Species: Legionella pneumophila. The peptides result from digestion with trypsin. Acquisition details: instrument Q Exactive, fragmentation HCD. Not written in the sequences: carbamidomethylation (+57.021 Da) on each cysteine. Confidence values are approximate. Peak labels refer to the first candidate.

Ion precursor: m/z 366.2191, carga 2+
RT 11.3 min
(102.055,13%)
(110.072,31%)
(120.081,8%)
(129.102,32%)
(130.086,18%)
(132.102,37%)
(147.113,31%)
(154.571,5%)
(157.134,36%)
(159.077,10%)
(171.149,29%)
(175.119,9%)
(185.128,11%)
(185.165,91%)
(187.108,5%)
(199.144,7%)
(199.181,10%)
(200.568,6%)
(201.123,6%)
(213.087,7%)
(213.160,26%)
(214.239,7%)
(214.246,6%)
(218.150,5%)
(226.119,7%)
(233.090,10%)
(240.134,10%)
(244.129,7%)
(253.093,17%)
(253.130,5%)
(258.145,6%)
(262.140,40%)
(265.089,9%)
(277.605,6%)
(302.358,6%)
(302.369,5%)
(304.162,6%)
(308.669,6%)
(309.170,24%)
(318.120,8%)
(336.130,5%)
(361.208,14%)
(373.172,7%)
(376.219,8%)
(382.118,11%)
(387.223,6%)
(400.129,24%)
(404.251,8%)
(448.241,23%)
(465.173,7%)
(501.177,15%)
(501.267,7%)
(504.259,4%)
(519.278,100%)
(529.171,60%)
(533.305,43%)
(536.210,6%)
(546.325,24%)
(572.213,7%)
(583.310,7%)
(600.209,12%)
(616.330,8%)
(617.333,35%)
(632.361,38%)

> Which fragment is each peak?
{"147.113": "y1 +K", "262.140": "y2 +D", "361.208": "y3 +V", "448.241": "y4 +S", "519.278": "y5 +A", "632.361": "y6 +L", "213.160": "b2 +VL", "129.102": "y1-H2O", "130.086": "y1-NH3", "244.129": "y2-H2O", "501.267": "y5-H2O", "185.165": "a2", "240.134": "int. ASV-H2O", "258.145": "int. ASV", "373.172": "int. ASVD"}

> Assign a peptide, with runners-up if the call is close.
1) VLASVDK: confident